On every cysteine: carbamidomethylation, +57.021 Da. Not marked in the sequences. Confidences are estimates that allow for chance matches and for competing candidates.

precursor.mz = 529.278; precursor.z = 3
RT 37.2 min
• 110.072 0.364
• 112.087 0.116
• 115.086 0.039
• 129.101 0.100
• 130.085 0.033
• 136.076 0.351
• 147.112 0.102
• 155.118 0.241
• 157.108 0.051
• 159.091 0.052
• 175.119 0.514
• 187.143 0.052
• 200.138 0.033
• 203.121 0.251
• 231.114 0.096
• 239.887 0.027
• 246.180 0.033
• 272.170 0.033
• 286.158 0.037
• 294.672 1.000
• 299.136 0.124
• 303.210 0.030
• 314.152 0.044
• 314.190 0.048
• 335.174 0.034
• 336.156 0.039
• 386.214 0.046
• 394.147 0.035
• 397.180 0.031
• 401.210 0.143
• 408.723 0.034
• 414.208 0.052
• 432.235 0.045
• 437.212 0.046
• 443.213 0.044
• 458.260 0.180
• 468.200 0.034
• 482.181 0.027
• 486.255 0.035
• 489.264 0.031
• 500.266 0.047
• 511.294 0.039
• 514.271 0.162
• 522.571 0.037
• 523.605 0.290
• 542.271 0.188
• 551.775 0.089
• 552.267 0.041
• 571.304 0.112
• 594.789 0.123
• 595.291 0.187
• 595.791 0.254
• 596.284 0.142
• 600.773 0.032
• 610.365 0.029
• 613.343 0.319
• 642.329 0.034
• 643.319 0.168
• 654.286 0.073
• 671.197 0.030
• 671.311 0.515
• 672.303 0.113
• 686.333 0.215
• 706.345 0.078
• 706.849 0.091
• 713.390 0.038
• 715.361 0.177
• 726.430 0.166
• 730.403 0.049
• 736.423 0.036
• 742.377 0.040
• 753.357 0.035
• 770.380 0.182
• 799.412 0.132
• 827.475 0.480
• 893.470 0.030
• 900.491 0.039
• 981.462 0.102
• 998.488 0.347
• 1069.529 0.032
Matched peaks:
* 175.12 = y1
* 294.67 = y4^2
* 408.72 = y6^2
* 458.26 = y7^2
* 715.36 = y11^2
* 414.21 = b3
* 542.27 = b4
* 671.31 = b5
* 336.16 = b5^2
* 770.38 = b6
* 998.49 = b8
* 1069.53 = b9
* 706.35 = b11^2
* 157.11 = y1-H2O
* 314.19 = y2-NH3
* 500.27 = y3-NH3
* 571.30 = y4-NH3
* 286.16 = y4-NH3^2
* 686.33 = y5-NH3
* 799.41 = y6-NH3
* 514.27 = y8-NH3^2
* 642.33 = y10-H2O^2
* 706.85 = y11-NH3^2
* 397.18 = b3-NH3
* 654.29 = b5-NH3
* 753.36 = b6-NH3
* 981.46 = b8-NH3
* 386.21 = a3
* 643.32 = a5
* 523.61 = prec-NH3^3
* 112.09 = Imm-R-NH3
* 159.09 = Imm-W
Suggested sequence: RQEQEVLDAWRR
Est. probability: 99%
Alternative assignments: none
Chemical formula: C67H108N24O21 | Monoisotopic mass: 1584.8121 Da | Share of listed intensity explained: 52% | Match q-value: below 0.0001 | Protein match: Uncharacterized protein (DPMN_099605, A0A9D4R7D9) | Taxon: Dreissena polymorpha | Measured neutral mass: 1584.812 Da | Order taken from the database: Q2-E3, L7-D8, W10-R11

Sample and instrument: Sample organism: Dreissena polymorpha. Protein cleavage by trypsin. MS/MS acquired on Q Exactive.